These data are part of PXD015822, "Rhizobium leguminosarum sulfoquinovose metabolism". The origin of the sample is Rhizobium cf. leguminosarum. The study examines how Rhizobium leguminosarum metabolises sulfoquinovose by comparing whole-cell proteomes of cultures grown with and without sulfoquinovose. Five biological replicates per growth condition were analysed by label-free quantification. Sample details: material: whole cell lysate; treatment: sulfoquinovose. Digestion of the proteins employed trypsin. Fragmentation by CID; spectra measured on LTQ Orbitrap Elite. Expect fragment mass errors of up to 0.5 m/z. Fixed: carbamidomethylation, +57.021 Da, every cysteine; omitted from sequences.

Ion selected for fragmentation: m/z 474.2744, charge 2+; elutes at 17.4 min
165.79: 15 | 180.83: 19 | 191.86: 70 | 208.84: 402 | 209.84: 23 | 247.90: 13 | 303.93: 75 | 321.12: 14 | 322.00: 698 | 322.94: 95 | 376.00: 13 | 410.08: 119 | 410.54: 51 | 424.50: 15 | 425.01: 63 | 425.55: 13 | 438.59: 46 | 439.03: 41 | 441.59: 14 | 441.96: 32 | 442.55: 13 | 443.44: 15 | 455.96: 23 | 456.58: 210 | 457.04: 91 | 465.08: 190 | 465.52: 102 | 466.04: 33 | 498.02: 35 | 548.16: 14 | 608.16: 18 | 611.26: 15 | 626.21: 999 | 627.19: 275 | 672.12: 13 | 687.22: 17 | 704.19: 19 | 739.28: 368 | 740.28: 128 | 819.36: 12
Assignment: AHLPERPK
Conf.: near certain, 99%
Mods: none
Formula: C42H70N14O11
Intensity explained: 73%
Peak annotations: b_2 (208.84), b_3-H2O (303.93), b_3 (322.00), y_7++ (438.59), parent-H2O++ (465.08), b_5 (548.16), y_5 (626.21), y_5 isotope (627.19), b_6 (704.19), y_6 (739.28), y_6 isotope (740.28)